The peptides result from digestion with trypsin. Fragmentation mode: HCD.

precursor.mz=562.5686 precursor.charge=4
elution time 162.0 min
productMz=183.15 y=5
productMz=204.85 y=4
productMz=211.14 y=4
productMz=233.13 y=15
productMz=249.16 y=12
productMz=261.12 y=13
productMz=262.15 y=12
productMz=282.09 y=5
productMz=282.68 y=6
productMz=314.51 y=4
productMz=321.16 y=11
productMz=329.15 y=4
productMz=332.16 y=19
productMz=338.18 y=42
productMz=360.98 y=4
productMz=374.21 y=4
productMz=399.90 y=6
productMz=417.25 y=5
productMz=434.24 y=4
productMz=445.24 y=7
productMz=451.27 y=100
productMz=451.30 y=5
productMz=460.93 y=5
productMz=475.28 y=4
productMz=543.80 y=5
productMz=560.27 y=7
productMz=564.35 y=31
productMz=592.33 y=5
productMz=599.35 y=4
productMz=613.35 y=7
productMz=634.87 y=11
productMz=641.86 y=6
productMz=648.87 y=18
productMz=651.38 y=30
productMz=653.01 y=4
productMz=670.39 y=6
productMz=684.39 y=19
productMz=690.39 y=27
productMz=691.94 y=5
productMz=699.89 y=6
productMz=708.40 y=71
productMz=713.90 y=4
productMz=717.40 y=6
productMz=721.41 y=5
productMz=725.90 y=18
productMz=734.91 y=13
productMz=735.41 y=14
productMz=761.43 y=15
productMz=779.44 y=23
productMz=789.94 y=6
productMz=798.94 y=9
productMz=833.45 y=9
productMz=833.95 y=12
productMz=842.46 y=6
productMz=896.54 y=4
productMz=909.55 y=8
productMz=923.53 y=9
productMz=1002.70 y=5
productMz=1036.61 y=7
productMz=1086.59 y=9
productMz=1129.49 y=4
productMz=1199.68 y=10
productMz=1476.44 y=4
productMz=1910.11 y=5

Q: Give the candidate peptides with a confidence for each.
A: APYLDKLREPLATAGSLLYR (confidence 99%)

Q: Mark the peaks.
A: y3 451.27; y6 708.40; y2 338.18; y4 564.35; y5 651.38; y6-H2O 690.39; y7 779.44; b3 332.16; b12^2 684.39; b13-H2O^2 725.90; b11^2 648.87; int PY-CO 233.13; y7-H2O 761.43; b13^2 isotope 735.41; int PY 261.12; b13^2 734.91; b16-NH3^2 833.95; y2-NH3 321.16; b15^2 798.94; b9 1086.59; b16-H2O^2 833.45; b5 560.27; b4 445.24; b15-H2O^2 789.94; b16^2 842.46; y4^2 282.68; a4 417.25; b10^2 592.33; b9^2 543.80; int PL-CO 183.15; y3-NH3 434.24; int PYL 374.21; int PL 211.14

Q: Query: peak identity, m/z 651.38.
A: Peak at m/z 651.38, assigned y5: the last 5 residues (SLLYR), charge 1+.

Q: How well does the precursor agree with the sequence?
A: Theoretical m/z = 562.5679, thus error = +1.3 ppm.

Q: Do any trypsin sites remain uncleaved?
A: 2; cleavage was missed after K6 and R8.